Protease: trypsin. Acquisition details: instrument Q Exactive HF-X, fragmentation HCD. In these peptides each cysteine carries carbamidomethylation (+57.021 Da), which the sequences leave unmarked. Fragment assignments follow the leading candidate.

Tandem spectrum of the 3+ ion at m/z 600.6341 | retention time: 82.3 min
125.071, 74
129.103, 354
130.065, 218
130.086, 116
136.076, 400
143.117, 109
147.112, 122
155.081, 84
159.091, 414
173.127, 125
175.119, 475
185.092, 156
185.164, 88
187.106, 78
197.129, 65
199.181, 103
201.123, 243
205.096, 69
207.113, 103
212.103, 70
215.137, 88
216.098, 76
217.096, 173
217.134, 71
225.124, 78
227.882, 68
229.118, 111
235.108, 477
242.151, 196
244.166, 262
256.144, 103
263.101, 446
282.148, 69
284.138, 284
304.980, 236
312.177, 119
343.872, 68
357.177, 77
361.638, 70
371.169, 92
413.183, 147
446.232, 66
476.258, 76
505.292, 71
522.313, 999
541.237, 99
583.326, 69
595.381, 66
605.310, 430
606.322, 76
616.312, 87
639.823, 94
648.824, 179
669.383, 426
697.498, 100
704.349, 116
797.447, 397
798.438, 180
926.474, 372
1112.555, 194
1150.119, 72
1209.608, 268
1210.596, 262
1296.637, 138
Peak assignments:
175.12 y(1)
312.18 y(2)
522.31 y(4)
669.38 y(5)
797.45 y(6)
926.47 y(7)
1112.56 y(8)
1209.61 y(9)
605.31 y(9)++
1296.64 y(10)
648.82 y(10)++
263.10 b(2)
505.29 y(4)-NH3
639.82 y(10)-H2O++
704.35 y(11)-NH3++
235.11 a(2)
185.09 SP internal
201.12 DL-CO internal
216.10 QS internal
229.12 DL internal
242.15 LQ internal
256.14 PW-CO internal
284.14 PW internal
357.18 DLQ internal
371.17 SPW internal
413.18 PWE internal
541.24 PWEQ internal
159.09 Imm-W
Potential peptides:
- FDLQSPWEQFPLHR | 99%
Modified residues: none
Cleavages seen: 10 of 13
Order taken from the database: F1-D2, L3-Q4, P11-L12